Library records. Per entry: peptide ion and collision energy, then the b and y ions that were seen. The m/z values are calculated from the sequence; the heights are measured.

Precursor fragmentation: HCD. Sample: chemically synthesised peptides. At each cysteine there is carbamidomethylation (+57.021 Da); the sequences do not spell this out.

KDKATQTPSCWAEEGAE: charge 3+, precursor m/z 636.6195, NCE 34
148.06 ... 100 = y1
219.10 ... 23 = y2
244.13 ... 10 = b2
276.12 ... 5 = y3
405.16 ... 2 = y4
443.26 ... 2 = b4
479.25 ... 2 = b9++
544.31 ... 2 = b5
559.27 ... 7 = b10++
652.31 ... 7 = b11++
672.37 ... 5 = b6
687.83 ... 6 = b12++
752.35 ... 5 = b13++
773.42 ... 11 = b7
845.38 ... 4 = b15++
957.50 ... 2 = b9
1117.53 ... 3 = b10

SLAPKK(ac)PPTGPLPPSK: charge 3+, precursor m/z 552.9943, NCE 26
147.11 ... 4 = y1
201.12 ... 71 = b2
272.16 ... 28 = b3
319.70 ... 10 = y6++
331.20 ... 3 = y3
382.74 ... 9 = b7++
428.25 ... 43 = y4
481.79 ... 14 = b9++
495.78 ... 11 = y10++
510.30 ... 9 = b10++
638.39 ... 35 = y6
667.41 ... 16 = b6
693.41 ... 100 = y13++
695.41 ... 55 = y7
728.93 ... 69 = y14++
796.46 ... 4 = y8
893.51 ... 4 = y9
990.56 ... 24 = y10
1019.59 ... 3 = b10
1160.67 ... 4 = y11

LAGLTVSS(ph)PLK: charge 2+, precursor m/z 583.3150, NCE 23
147.11 ... 8 = y1
185.13 ... 43 = b2
242.15 ... 30 = b3
260.20 ... 4 = y2
355.23 ... 21 = b4
357.25 ... 8 = y3
406.20 ... 2 = y7++
456.28 ... 8 = b5
491.25 ... 7 = y9++
524.25 ... 8 = y4
526.77 ... 8 = y10++
611.28 ... 20 = y5
710.35 ... 29 = y6
811.40 ... 96 = y7
924.48 ... 9 = y8
981.50 ... 100 = y9
1019.52 ... 5 = b10
1052.54 ... 23 = y10

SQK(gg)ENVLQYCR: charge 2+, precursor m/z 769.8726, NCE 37
175.12 ... 38 = y1
216.10 ... 18 = b2
335.15 ... 22 = y2
458.24 ... 27 = b3
498.21 ... 45 = y3
626.27 ... 59 = y4
739.36 ... 82 = y5
838.42 ... 31 = y6
952.47 ... 76 = y7
1081.51 ... 100 = y8
1323.65 ... 43 = y9

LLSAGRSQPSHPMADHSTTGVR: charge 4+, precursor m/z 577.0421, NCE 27
175.12 ... 1 = y1
227.18 ... 10 = b2
379.20 ... 3 = y7++
391.19 ... 1 = y11+++
432.26 ... 2 = y4
498.24 ... 1 = y14+++
533.30 ... 4 = y5
537.75 ... 1 = y10++
562.61 ... 3 = b16+++
567.80 ... 4 = b11++
586.28 ... 17 = y11++
591.62 ... 2 = b17+++
620.34 ... 6 = y6
640.97 ... 4 = y18+++
654.81 ... 1 = y12++
664.65 ... 8 = y19+++
677.99 ... 1 = b20+++
693.66 ... 100 = y20+++
731.36 ... 19 = y21+++
746.85 ... 2 = y14++
757.40 ... 2 = y7
774.88 ... 5 = b15++
943.46 ... 1 = y9
1171.55 ... 2 = y11

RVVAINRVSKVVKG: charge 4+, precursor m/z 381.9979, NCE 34
201.64 ... 3 = y4++
204.13 ... 67 = y2
213.64 ... 1 = b4++
256.18 ... 84 = b2
303.20 ... 29 = y3
355.25 ... 77 = b3
367.24 ... 2 = y10+++
402.27 ... 12 = y4
405.26 ... 21 = b7++
408.26 ... 5 = b11+++
426.28 ... 100 = b4
436.79 ... 2 = y8++
454.79 ... 3 = b8++
493.81 ... 21 = y9++
498.31 ... 12 = b9++
539.37 ... 6 = b5
550.35 ... 15 = y10++
562.36 ... 36 = b10++
585.87 ... 8 = y11++
611.89 ... 3 = b11++
617.40 ... 1 = y6
653.41 ... 4 = b6
661.42 ... 2 = b12++

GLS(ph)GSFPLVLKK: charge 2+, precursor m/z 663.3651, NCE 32
147.11 ... 23 = y1
171.11 ... 14 = b2
275.21 ... 32 = y2
338.11 ... 8 = b3
349.25 ... 5 = y6++
388.29 ... 39 = y3
422.79 ... 7 = y7++
482.16 ... 2 = b5
487.36 ... 18 = y4
494.81 ... 5 = y9++
578.31 ... 7 = y10++
600.44 ... 6 = y5
697.50 ... 100 = y6
844.57 ... 47 = y7
931.60 ... 21 = y8
988.62 ... 29 = y9
1155.62 ... 7 = y10

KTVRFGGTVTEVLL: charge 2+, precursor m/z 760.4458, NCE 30
132.10 ... 1 = y1
245.19 ... 21 = y2
344.25 ... 1 = y3
424.24 ... 1 = b8++
473.78 ... 8 = b9++
485.32 ... 3 = b4
524.30 ... 15 = b10++
574.34 ... 1 = y5
588.82 ... 100 = b11++
632.39 ... 1 = b5
638.36 ... 74 = b12++
645.87 ... 4 = y12++
689.41 ... 1 = b6
694.90 ... 25 = b13++
746.43 ... 1 = b7
847.48 ... 3 = b8
946.55 ... 9 = b9
1047.59 ... 4 = b10
1176.64 ... 18 = b11
1275.71 ... 11 = b12

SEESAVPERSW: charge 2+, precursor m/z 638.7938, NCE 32
205.10 ... 1 = y1
217.08 ... 21 = b2
337.67 ... 2 = y5++
346.12 ... 9 = b3
433.16 ... 2 = b4
448.23 ... 4 = y3
504.19 ... 5 = b5
577.27 ... 2 = y4
603.26 ... 1 = b6
674.33 ... 100 = y5
773.39 ... 21 = y6
844.43 ... 11 = y7
931.46 ... 17 = y8
1060.51 ... 9 = y9

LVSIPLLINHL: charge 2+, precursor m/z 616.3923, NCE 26
132.10 ... 8 = y1
213.16 ... 16 = b2
300.19 ... 23 = b3
383.20 ... 4 = y3
410.26 ... 5 = y7++
413.28 ... 5 = b4
819.51 ... 100 = y7
1019.62 ... 13 = y9

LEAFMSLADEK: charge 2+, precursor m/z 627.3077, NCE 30
147.11 ... 8 = y1
243.13 ... 100 = b2
276.16 ... 11 = y2
314.17 ... 40 = b3
391.18 ... 12 = y3
461.24 ... 5 = b4
462.22 ... 17 = y4
470.73 ... 2 = y8++
575.30 ... 12 = y5
662.34 ... 46 = y6
793.38 ... 52 = y7
940.44 ... 42 = y8
1011.48 ... 95 = y9
1140.52 ... 18 = y10

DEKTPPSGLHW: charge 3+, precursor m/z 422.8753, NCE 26
205.10 ... 16 = y1
237.61 ... 3 = b4++
245.08 ... 19 = b2
256.63 ... 2 = y4++
286.14 ... 22 = b5++
334.67 ... 5 = b6++
342.16 ... 60 = y2
348.68 ... 11 = y6++
373.17 ... 33 = b3
378.18 ... 2 = b7++
397.20 ... 35 = y7++
447.73 ... 2 = y8++
455.24 ... 7 = y3
474.22 ... 96 = b4
511.77 ... 9 = y9++
512.26 ... 41 = y4
531.76 ... 1 = b10++
571.27 ... 58 = b5
599.29 ... 100 = y5
696.35 ... 67 = y6
793.40 ... 14 = y7
894.45 ... 2 = y8
925.46 ... 1 = b9

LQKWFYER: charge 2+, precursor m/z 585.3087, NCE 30
175.12 ... 11 = y1
242.15 ... 44 = b2
304.16 ... 4 = y2
370.24 ... 4 = b3
464.74 ... 41 = y6++
467.22 ... 13 = y3
528.77 ... 7 = y7++
556.32 ... 9 = b4
614.29 ... 44 = y4
703.39 ... 1 = b5
800.37 ... 100 = y5
928.47 ... 91 = y6
1056.53 ... 4 = y7